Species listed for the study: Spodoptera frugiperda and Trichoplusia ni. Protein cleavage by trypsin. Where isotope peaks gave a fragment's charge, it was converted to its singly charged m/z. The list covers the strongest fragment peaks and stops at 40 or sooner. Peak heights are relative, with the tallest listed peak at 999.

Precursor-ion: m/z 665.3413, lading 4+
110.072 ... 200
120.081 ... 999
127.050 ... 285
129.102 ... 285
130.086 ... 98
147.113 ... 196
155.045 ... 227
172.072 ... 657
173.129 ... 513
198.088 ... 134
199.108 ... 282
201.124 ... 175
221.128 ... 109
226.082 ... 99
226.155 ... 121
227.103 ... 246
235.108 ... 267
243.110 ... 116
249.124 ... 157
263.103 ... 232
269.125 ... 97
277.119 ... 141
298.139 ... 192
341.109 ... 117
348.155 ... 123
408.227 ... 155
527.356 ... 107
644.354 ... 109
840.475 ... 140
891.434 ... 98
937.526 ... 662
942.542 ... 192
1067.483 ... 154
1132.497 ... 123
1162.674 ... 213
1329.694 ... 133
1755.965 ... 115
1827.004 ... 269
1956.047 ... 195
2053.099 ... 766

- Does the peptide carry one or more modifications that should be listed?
  No modification to report.

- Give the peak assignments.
  147.113 -> y1 +K; 408.227 -> y3 +NF; 644.354 -> y5 +HV; 840.475 -> y7 +PV; 937.526 -> y8 +P; 1162.674 -> y10 +PK; 1755.965 -> y16; 1827.004 -> y17 +A; 1956.047 -> y18 +E; 2053.099 -> y19 +P; 172.072 -> b2 +GN; 243.110 -> b3 +A; 129.102 -> y1-H2O; 130.086 -> y1-NH3; 155.045 -> b2-NH3; 226.082 -> b3-NH3; 341.109 -> b4-NH3; 199.108 -> int. TP; 221.128 -> int. FT-CO; 226.155 -> int. PK; 227.103 -> int. PE; 235.108 -> int. DF-CO; 249.124 -> int. FT; 263.103 -> int. DF; 298.139 -> int. PEA; 110.072 -> H immonium; 120.081 -> F immonium

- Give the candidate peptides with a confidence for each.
  GNADFTPEAAQVAHSPKPPVHVNFK [high]

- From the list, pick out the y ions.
  y1, y3, y5, y7, y8, y10, y16, y17, y18 and y19.

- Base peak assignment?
  That's F immonium at m/z 120.081, in other words the immonium ion of phenylalanine.

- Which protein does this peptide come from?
  Death-associated protein 1 (LOC118277344, A0A2H1VJD5, Spodoptera frugiperda), residues 68 to 92.